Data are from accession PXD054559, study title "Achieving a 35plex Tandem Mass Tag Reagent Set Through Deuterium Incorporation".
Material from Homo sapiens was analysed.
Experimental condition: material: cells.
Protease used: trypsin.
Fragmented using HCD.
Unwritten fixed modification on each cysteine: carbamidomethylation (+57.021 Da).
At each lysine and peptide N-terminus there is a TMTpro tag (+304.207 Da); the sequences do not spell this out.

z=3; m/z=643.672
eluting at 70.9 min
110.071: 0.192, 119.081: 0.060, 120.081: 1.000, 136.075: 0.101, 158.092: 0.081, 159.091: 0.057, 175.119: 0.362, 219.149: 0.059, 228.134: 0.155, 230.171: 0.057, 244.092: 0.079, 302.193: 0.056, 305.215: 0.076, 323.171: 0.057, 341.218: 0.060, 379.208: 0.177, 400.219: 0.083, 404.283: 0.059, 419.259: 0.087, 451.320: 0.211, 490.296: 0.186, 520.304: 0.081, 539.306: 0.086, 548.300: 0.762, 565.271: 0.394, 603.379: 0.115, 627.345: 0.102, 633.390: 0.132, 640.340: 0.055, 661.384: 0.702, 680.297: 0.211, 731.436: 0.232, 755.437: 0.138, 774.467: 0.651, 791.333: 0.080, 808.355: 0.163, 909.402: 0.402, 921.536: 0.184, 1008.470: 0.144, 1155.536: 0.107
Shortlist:
* NEILFVTQDGEGFR, 99%
Elemental formula: C80[13C]7H134N20[15N]2O27
Monoisotopic mass: 1927.9964 Da
Cleavages seen: 11 of 13
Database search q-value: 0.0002
Precursor neutral mass: 1927.994 Da
Order not fixed by the main ion series: G10-E11, G12-F13
Interpreted peaks: 175.12 y1, 379.21 y3, 565.27 y5, 680.30 y6, 808.36 y7, 909.40 y8, 1008.47 y9, 1155.54 y10, 419.26 b1, 548.30 b2, 661.38 b3, 774.47 b4, 921.54 b5, 158.09 y1-NH3, 791.33 y7-NH3, 520.30 a2, 633.39 a3, 244.09 internal-QD, 120.08 imm(F), 305.22 intact tag